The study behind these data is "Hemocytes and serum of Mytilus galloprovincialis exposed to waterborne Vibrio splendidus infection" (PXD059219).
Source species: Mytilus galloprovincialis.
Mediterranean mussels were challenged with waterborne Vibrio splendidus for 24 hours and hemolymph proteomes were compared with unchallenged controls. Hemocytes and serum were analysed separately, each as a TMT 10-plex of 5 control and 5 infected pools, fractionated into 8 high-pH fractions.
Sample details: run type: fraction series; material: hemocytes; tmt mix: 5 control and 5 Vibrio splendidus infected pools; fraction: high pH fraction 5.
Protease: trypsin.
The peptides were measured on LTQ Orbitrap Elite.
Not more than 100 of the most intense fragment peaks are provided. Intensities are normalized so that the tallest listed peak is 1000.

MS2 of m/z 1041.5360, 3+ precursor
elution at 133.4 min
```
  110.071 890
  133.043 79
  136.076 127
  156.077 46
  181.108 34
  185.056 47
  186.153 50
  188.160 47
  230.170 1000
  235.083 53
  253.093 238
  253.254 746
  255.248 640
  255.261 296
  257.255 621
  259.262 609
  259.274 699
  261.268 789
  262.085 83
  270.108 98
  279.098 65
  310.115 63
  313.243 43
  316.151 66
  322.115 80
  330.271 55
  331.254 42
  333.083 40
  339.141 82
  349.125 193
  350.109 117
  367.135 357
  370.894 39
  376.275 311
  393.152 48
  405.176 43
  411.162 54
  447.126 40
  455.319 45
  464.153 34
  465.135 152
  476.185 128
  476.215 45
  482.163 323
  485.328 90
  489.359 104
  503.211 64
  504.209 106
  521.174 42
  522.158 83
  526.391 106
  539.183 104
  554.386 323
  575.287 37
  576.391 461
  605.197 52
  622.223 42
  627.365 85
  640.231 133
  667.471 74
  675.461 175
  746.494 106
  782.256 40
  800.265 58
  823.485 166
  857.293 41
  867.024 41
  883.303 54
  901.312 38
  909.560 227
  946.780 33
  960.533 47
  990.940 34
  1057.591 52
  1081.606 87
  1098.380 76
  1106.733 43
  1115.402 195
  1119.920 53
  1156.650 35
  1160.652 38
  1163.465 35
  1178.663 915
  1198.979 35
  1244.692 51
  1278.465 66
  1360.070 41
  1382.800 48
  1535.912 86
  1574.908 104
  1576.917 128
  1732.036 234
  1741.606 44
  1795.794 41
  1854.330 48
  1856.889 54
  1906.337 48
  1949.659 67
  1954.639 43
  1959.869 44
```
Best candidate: DNHDGTC(+57.02)TVDYLPVK(+229.16)PGDYAVSIK(+229.16), very high, 98%
Mods: carbamidomethylation on C7, a TMT 6/10/11-plex tag on K15 and a TMT 6/10/11-plex tag on K24
Elemental formula: C132[13C]8H218N32[15N]2O44S
Mass error: +2.1 ppm
Share of listed intensity explained: 53%
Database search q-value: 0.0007
Residues the ladder does not order: D1-H3, V9-D10, P13-V14, G17-D18
Annotated peaks: 110.07 [immonium H], 133.04 [immonium C(cam)], 136.08 [immonium Y], 230.17 [intact tag], 270.11 [int PGD], 310.12 [int HDG], 316.15 [int TVD], 339.14 [a3], 349.13 [b3-H2O], 350.11 [b3-NH3], 367.14 [b3], 376.28 [y1], 411.16 [int HDGT], 464.15 [b4-H2O], 465.14 [b4-NH3], 482.16 [b4], 489.36 [y2], 504.21 [int PGDYA], 521.17 [b5-H2O], 522.16 [b5-NH3], 539.18 [b5], 554.39 [int PVK(+229.16)], 576.39 [y3], 622.22 [b6-H2O], 627.37 [int K(+229.16)PGD], 640.23 [b6], 667.47 [int LPVK(+229.16)], 675.46 [y4], 746.49 [y5], 782.26 [b7-H2O], 800.27 [b7], 823.49 [int PVK(+229.16)PGD], 883.30 [b8-H2O], 901.31 [b8], 909.56 [y6], 1081.61 [y8], 1098.38 [b10-NH3], 1115.40 [b10], 1160.65 [y9-H2O], 1178.66 [y9], 1278.47 [b11], 1535.91 [y10], 1732.04 [y12]